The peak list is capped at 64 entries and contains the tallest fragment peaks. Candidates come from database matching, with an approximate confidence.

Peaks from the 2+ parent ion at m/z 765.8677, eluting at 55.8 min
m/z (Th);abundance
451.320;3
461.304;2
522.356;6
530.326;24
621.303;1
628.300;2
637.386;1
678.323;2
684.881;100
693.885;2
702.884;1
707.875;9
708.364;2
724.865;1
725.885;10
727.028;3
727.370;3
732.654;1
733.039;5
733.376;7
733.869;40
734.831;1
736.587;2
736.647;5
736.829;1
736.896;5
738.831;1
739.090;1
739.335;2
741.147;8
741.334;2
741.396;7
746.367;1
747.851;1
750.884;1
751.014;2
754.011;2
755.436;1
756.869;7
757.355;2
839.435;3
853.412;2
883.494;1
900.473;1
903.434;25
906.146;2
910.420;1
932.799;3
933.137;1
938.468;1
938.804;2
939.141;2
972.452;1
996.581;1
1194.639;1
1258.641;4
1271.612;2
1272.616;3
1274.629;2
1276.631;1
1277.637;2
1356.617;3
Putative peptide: (tmtpro)-GVS(ph)PQGAIM(ox)DR
ID confidence: 99%
Monoisotopic mass: 1529.7234 Da
Mass error: -1.7 ppm
Explained intensity: 35%
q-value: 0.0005
Species: Mus musculus
Precursor neutral mass: 1529.721 Da
Stretches of unproven order: G1-V2, P4-Q5, A7-D10
Identified fragments: 461.304 (b2), 530.326 (b3-H3PO4), 621.303 (y5), 628.300 (b3), 678.323 (y6), 733.869 (precursor-CH4SO²⁺), 755.436 (b5-H3PO4), 756.869 (precursor-H2O²⁺), 757.355 (precursor-NH3²⁺), 839.435 (y8-CH4SO), 853.412 (b5), 883.494 (b7-H3PO4), 903.434 (y8), 972.452 (y9-H3PO4), 996.581 (b8-H3PO4), 1258.641 (b10-H3PO4), 1356.617 (b10)

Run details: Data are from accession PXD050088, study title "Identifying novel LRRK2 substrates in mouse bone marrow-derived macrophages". Source organism: Mus musculus. The study asks how the Parkinson's disease-linked LRRK2 G2019S variant, and a kinase-dead D1994A mutant, change LRRK2 substrate phosphorylation in mouse bone marrow-derived macrophages after lysosomal damage. Wild-type and mutant macrophages, untreated or treated with LLOMe, were compared by TMTpro 16-plex proteomics and phosphoproteomics with four replicates per condition. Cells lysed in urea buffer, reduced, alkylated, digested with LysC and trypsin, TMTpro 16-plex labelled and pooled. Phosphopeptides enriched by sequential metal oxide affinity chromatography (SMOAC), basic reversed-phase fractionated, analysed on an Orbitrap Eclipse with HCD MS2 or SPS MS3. Experimental condition: material: bone marrow-derived macrophages. The digesting enzyme was trypsin. Run on Orbitrap Eclipse, fragmented with CID.